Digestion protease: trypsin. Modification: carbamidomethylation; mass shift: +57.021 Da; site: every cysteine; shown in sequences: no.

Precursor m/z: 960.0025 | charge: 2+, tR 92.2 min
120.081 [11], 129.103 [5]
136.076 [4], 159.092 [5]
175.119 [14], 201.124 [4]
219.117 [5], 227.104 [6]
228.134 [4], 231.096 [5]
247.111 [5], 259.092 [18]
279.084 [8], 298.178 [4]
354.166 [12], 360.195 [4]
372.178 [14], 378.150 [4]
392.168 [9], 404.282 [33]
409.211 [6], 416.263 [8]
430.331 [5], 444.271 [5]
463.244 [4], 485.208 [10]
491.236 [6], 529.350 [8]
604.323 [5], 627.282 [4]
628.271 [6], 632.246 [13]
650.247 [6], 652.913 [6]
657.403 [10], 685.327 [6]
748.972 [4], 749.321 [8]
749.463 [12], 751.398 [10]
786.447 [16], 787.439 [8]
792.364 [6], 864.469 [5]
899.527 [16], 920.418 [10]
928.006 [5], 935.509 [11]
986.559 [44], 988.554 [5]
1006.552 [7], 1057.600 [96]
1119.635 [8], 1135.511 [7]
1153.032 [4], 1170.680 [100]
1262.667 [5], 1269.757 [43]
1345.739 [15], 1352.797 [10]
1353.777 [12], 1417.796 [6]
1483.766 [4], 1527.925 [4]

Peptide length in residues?
Length: 16 residues.

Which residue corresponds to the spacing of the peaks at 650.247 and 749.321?
Gap of 99.074 observed, consistent with residue mass 99.068 for valine (V).

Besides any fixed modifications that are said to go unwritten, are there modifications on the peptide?
Yes - oxidation on M5.

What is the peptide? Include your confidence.
* EELMM(ox)VLASLEQLQIR	confident, 98%

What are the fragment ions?
y1 (175.119), internal SL (201.124), internal M(ox)V-CO (219.117), a2 (231.096), internal M(ox)V (247.111), b2 (259.092), internal MM(ox) (279.084), b3-H2O (354.166), internal M(ox)VL (360.195), b3 (372.178), internal MM(ox)V (378.150), internal LMM(ox) (392.168), y3 (416.263), b4-H2O (485.208), internal LMM(ox)V (491.236), y4 (529.350), b5-H2O (632.246), b5 (650.247), y5 (657.403), b6-CH4SO (685.327), b6 (749.321), y6 (786.447), y7 (899.527), precursor-CH4SO++ (928.006), y8 (986.559), y9 (1057.600), y10 (1170.680), y11 (1269.757), y12-CH4SO (1352.797)

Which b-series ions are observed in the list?
b2, b3, b5 and b6.